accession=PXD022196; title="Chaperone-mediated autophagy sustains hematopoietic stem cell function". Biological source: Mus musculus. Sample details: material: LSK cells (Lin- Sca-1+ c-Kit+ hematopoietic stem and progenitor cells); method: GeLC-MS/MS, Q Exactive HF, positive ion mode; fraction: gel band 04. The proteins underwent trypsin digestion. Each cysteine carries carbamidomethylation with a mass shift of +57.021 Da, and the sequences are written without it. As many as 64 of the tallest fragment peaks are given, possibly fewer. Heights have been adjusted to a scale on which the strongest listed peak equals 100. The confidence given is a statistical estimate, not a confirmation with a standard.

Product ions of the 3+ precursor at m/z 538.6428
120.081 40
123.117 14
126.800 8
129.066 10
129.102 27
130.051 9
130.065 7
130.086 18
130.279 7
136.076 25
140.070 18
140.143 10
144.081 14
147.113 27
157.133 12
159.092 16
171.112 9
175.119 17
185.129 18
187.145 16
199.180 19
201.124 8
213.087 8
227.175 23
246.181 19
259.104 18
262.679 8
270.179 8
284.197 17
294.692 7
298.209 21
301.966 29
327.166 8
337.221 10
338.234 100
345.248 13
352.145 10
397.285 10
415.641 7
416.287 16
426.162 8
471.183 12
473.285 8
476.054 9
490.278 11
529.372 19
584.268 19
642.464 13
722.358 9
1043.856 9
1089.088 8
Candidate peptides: {"ETSGNLEQLLLAVVK": 0.90}
Mods: none
Theoretical neutral mass: 1612.9036 Da
Error: +1.8 ppm
Matched intensity: 29%
Bond coverage: 6 of 14
Taxon: Mus musculus
Neutral mass: 1612.907 Da
Peak annotations: 129.102 = y1-H2O | 130.086 = y1-NH3 | 147.113 = y1 | 213.087 = b2-H2O | 246.181 = y2 | 259.104 = internal-SGN | 270.179 = internal-AVV | 284.197 = internal-LAV | 345.248 = y3 | 416.287 = y4 | 471.183 = b5-H2O | 529.372 = y5 | 584.268 = b6-H2O | 642.464 = y6